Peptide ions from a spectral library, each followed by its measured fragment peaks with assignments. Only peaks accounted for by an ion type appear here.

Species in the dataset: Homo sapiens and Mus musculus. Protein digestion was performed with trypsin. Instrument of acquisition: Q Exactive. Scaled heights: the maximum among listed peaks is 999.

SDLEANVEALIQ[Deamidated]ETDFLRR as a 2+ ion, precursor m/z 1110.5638
175.118 501 y1
316.151 136 b3
445.191 85 b4
516.227 87 b5
591.372 455 y4
681.871 164 y11(2+)
729.340 104 b7
807.449 79 y6
888.466 298 y15(2+)
929.423 94 b9
936.493 83 y7
1009.531 999 y17(2+)
1042.509 92 b10
1048.505 99 y8-NH3
1101.562 217 prec-H2O(2+)
1102.049 310 prec-NH3(2+)
1267.589 240 b12-NH3
1474.759 109 y12-NH3
2045.995 106 b18
Assignment confidence: almost certain